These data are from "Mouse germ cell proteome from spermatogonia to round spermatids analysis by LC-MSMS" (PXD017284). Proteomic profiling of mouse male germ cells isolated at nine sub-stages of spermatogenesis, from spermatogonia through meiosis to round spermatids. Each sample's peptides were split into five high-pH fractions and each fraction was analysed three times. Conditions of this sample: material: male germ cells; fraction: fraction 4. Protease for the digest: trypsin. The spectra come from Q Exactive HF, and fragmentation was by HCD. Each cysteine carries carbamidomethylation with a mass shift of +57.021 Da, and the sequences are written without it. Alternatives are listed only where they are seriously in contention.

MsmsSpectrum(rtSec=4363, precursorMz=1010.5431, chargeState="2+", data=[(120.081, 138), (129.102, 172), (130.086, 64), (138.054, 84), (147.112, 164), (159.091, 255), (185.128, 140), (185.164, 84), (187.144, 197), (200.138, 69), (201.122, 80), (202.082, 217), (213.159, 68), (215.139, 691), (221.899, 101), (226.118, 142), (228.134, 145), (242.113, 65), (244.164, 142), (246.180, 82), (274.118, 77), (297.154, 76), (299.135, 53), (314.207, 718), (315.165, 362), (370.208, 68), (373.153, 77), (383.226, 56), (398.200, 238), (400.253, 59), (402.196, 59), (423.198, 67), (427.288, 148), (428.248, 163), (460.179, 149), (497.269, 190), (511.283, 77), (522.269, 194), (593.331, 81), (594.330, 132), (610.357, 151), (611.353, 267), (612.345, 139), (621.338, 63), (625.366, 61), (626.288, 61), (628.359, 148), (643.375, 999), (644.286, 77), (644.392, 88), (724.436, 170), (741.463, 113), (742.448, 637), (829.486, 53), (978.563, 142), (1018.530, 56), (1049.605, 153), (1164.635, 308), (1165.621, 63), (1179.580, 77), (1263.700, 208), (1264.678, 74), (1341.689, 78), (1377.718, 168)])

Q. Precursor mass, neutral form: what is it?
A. Neutral mass = 2 × (m/z − 1.00728) = 2019.072 Da.

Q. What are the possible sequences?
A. IASWADIVN(deam)AHVVPGSGVVK, probability 0.99

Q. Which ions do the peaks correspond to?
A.
  129.10 y1-H2O
  130.09 y1-NH3
  147.11 y1
  159.09 immonium W
  185.13 b2
  202.08 internal GSG
  242.11 internal PGS
  244.16 a3
  246.18 y2
  299.14 internal PGSG
  398.20 internal PGSGV
  423.20 internal VN(deam)AH
  460.18 internal SWAD
  497.27 internal PGSGVV
  625.37 y7-H2O
  626.29 b6-H2O
  643.38 y7
  724.44 y8-H2O
  742.45 y8
  978.56 y10
  1049.61 y11
  1164.64 y12
  1179.58 b11
  1263.70 y13
  1377.72 b13

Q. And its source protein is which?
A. Uridine 5'-monophosphate synthase (Umps, P13439), residues 333 to 352.

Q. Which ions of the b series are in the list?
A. b2, b11 and b13.

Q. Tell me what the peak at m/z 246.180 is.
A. m/z: 246.180 | Ion: y2 | Description: the last 2 residues (VK), charge 1+

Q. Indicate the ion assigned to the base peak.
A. Ion: y7. m/z: 643.375. Corresponds to the last 7 residues (PGSGVVK), charge 1+.